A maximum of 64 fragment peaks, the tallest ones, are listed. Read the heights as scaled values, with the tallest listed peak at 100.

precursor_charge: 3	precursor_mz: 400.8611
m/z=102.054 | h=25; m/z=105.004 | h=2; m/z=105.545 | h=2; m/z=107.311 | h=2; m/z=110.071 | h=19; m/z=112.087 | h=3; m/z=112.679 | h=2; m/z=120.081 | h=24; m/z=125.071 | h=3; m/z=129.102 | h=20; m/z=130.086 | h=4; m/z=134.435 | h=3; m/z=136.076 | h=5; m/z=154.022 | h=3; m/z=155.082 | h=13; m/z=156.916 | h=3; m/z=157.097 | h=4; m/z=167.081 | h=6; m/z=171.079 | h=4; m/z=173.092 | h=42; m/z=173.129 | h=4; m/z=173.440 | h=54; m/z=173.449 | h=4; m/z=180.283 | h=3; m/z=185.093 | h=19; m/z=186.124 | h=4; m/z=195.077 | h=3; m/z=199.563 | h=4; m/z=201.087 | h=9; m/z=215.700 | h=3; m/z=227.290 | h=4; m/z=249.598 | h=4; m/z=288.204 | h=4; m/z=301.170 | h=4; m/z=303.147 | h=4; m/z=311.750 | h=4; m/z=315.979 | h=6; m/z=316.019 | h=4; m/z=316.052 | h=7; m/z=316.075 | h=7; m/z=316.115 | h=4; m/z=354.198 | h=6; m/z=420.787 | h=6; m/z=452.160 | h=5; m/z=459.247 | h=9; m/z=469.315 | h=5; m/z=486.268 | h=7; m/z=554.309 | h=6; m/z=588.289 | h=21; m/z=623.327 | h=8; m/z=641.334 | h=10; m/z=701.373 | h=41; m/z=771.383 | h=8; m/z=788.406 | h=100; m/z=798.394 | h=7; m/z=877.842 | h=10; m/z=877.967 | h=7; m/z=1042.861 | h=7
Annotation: 788.41 is y6, 173.09 is a2, 701.37 is y5, 102.05 is imm E, 120.08 is imm F, 588.29 is y4, 185.09 is internal-PS, 110.07 is imm H, 201.09 is b2, 459.25 is y3, 771.38 is y6-NH3, 486.27 is internal-SLER, 167.08 is internal-PS-H2O, 303.15 is y2, 316.12 is b3, 157.10 is internal-PS-CO, 112.09 is imm R-NH3
Proposed sequence: AEDPSLERHF (prob. 99%)
Intensity explained: 57%
Bonds covered: 7 of 9
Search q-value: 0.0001
Species: Homo sapiens
Measured neutral mass: 1199.561 Da

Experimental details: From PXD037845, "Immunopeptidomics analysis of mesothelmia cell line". The sample was obtained from Homo sapiens. The experiment did not involve protease digestion of the sample. The spectra were recorded on Orbitrap Fusion.